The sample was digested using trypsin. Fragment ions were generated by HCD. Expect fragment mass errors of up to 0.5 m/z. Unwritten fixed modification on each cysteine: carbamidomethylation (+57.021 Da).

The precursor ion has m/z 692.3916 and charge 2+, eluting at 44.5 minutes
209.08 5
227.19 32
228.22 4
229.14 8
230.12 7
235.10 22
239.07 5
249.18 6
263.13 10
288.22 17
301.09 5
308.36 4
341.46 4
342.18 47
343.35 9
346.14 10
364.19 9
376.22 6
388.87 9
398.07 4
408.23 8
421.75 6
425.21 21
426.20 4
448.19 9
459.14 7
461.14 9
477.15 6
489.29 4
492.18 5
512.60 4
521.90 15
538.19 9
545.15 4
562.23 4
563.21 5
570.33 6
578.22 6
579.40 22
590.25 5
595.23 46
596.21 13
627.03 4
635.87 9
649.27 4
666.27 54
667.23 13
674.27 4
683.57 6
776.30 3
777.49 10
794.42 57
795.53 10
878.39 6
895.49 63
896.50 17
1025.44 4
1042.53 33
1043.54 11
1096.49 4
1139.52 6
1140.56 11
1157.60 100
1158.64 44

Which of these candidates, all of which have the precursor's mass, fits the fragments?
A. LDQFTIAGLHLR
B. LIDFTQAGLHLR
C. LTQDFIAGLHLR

LIDFTQAGLHLR, listed as B. Looking at matched b and y ions, we get 9 for A, 19 for B and 8 for C.

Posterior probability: 0.99
Fragment matches:
* 209.08 = b2-H2O
* 227.19 = b2
* 288.22 = y2
* 342.18 = b3
* 408.23 = y3-NH3
* 425.21 = y3
* 426.20 = y3 isotope
* 448.19 = y8++
* 489.29 = b4
* 521.90 = y9++
* 538.19 = y4
* 562.23 = a5
* 578.22 = y5-NH3
* 579.40 = y10++
* 590.25 = b5
* 595.23 = y5
* 596.21 = y5 isotope
* 635.87 = y11++
* 649.27 = y6-NH3
* 666.27 = y6
* 667.23 = y6 isotope
* 777.49 = y7-NH3
* 794.42 = y7
* 795.53 = y7 isotope
* 878.39 = y8-NH3
* 895.49 = y8
* 896.50 = y8 isotope
* 1025.44 = y9-NH3
* 1042.53 = y9
* 1043.54 = y9 isotope
* 1096.49 = b10
* 1139.52 = y10-H2O
* 1140.56 = y10-NH3
* 1157.60 = y10
* 1158.64 = y10 isotope